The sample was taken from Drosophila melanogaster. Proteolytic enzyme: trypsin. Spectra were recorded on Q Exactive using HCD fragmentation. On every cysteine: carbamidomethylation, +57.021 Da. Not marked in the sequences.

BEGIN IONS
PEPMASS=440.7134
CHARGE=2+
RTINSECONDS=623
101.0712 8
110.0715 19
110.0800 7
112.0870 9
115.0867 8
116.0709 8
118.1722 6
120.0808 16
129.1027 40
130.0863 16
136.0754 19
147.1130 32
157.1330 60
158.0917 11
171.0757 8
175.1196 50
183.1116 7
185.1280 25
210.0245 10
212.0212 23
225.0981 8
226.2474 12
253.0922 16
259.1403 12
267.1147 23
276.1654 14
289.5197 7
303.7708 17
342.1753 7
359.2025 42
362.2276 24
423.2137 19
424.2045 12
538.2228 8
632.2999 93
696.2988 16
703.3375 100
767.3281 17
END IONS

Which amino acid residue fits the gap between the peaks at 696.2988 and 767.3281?
Taking the difference yields 71.0293, in agreement with alanine (A), residue mass 71.0371.

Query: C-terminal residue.
It is arginine (R).

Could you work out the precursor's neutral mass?
The m/z less the proton mass (1.00728), all multiplied by 2, is 879.412 Da.

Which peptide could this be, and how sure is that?
IAGTDM[Oxidation]TR, almost certain, 99%

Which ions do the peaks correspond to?
112.0870 (imm R-NH3); 157.1330 (a2); 158.0917 (y1-NH3); 175.1196 (y1); 185.1280 (b2); 259.1403 (y2-NH3); 276.1654 (y2); 359.2025 (y3-CH4SO); 538.2228 (y4); 632.2999 (y6-CH4SO); 696.2988 (y6); 703.3375 (y7-CH4SO); 767.3281 (y7)

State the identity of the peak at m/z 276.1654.
The signal at m/z 276.1654 corresponds to y2, namely the last 2 residues (TR), charge 1+.